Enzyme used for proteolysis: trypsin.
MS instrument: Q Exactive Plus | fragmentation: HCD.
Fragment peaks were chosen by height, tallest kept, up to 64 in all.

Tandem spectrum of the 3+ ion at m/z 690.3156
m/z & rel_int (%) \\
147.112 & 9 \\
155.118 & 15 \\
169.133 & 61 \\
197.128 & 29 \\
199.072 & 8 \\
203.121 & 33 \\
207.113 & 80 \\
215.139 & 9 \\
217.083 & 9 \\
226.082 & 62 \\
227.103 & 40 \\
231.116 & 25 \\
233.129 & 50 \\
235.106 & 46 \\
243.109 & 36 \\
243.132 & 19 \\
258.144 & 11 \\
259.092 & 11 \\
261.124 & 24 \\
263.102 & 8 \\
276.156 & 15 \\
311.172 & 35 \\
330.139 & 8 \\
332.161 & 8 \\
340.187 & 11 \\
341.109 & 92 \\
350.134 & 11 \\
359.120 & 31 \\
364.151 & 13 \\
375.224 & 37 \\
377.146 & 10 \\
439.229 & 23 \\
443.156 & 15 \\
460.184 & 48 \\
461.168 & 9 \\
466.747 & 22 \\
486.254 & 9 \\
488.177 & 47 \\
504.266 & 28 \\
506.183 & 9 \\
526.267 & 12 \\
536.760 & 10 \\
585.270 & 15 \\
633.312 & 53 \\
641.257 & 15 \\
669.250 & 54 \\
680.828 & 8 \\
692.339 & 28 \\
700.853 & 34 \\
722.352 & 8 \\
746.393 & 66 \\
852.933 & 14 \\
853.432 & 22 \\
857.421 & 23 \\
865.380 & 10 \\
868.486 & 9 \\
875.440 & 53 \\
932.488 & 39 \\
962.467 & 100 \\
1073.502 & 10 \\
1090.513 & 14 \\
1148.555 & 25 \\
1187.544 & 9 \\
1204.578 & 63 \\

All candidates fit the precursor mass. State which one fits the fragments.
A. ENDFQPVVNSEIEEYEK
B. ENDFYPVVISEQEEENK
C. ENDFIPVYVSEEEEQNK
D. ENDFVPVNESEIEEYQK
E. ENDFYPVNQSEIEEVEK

The answer is E. Matched b and y ions per candidate: 4 for A, 7 for B, 3 for C, 3 for D and 15 for E.

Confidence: firm
Ion assignments:
* 147.112 = y1
* 169.133 = internal PV-CO
* 197.128 = internal PV
* 199.072 = internal SE-H2O
* 215.139 = internal EI-CO
* 217.083 = internal SE
* 226.082 = b2-H2O
* 233.129 = internal YP-CO
* 235.106 = internal DF-CO
* 243.109 = internal NQ
* 243.132 = internal EI
* 258.144 = y2-H2O
* 259.092 = internal EE
* 261.124 = internal YP
* 263.102 = internal DF
* 276.156 = y2
* 311.172 = internal PVN
* 330.139 = internal NQS
* 341.109 = b3-H2O
* 359.120 = b3
* 375.224 = y3
* 377.146 = internal NDF
* 439.229 = internal PVNQ
* 486.254 = y4-H2O
* 488.177 = b4-H2O
* 504.266 = y4
* 506.183 = b4
* 536.760 = y9-H2O(2+)
* 633.312 = y5
* 641.257 = a5
* 669.250 = b5
* 692.339 = y12-NH3(2+)
* 700.853 = y12(2+)
* 746.393 = y6
* 857.421 = y7-H2O
* 865.380 = b7
* 875.440 = y7
* 962.467 = y8
* 1073.502 = y9-NH3
* 1090.513 = y9
* 1187.544 = y10-NH3
* 1204.578 = y10